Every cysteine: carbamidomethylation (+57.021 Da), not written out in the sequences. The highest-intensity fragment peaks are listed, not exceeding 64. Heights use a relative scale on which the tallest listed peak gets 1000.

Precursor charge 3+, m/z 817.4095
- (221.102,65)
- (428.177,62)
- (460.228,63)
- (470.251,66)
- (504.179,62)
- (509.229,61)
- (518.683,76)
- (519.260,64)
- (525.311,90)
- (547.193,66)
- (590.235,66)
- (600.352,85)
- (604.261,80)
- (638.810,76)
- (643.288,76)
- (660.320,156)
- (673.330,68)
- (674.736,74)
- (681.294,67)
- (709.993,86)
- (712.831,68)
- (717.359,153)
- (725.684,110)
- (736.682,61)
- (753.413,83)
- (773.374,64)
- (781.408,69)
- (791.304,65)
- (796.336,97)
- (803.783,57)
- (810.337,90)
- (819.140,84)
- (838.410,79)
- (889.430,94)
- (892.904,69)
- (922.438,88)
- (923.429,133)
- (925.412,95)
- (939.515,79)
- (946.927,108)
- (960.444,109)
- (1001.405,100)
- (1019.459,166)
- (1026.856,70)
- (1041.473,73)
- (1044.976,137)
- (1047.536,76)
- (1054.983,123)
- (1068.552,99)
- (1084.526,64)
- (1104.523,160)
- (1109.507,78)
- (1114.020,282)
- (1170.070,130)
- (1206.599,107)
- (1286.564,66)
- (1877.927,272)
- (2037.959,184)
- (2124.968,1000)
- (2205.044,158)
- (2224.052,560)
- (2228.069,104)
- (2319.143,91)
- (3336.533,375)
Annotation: 470.251 = y7 2+, 525.311 = y4, 717.359 = y11 2+, 753.413 = y6, 889.430 = b8, 939.515 = y7, 1019.459 = y16 2+, 1068.552 = y8, 1877.927 = y15, 2037.959 = y16, 2124.968 = y17, 2224.052 = y18, 2319.143 = y19-H2O
Peptide matches:
1. ILVSCTSQQDLHEWVEHLQK (prob. 99%)
Modified residues: only the fixed ones | Chemical formula: C107H168N30O34S | Precursor mass error: +0.3 ppm | Order taken from the database: T6-Q8, D10-H12, V15-E16, H17-K20

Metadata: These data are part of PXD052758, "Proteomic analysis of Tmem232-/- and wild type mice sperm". Sample source (organism): Mus musculus. Sample details: material: sperm from caudal epididymis; time: 8 weeks old; multiplexed genotypes: Tmem232 knockout and wild type. Digestion of the proteins employed trypsin. MS/MS acquired on timsTOF Pro. These are deconvoluted peaks, so an ion of higher charge, the precursor included, can appear at its 1+ m/z.